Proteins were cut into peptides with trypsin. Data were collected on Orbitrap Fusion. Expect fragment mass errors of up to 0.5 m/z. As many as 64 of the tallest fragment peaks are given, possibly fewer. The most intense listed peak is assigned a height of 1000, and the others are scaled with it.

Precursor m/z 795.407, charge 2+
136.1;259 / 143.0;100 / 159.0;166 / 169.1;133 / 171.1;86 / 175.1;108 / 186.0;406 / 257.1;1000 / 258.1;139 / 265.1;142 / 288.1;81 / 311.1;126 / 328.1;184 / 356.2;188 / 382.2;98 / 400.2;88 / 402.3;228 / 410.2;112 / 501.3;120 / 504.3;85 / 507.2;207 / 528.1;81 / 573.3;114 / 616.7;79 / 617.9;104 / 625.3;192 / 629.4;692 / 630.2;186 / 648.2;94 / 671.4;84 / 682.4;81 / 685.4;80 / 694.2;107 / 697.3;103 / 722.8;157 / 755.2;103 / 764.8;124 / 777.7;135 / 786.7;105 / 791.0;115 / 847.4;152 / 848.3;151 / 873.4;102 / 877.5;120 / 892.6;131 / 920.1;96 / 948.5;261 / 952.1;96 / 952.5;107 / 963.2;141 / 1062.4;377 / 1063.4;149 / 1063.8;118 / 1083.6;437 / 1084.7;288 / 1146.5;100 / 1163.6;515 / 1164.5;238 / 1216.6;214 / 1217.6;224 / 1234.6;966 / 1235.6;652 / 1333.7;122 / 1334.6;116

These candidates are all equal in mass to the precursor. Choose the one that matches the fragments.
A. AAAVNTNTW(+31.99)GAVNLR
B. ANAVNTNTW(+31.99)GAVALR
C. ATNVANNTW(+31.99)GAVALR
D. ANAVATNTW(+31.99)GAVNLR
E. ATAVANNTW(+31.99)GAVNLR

Answer: D, ANAVATNTW(+31.99)GAVNLR.

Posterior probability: 0.90
Fragment annotation:
ion	m/z
b3	257.1
y11	1234.6
y6	629.4
y11 13C	1235.6
y10	1163.6
b2	186.0
y9	1062.4
y8	948.5
y10 13C	1164.5
y3	402.3
y11-NH3	1217.6
y11-H2O	1216.6
b7-NH3	625.3
b4	356.2
y7	847.4
y9 13C	1063.4
b2-NH3	169.1
y12	1333.7
y4	501.3
y12 13C	1334.6
b5-NH3	410.2
y1	175.1
parent-H2O 2+	786.7
y11 2+	617.9
y10-NH3	1146.5
b6	528.1
y2	288.1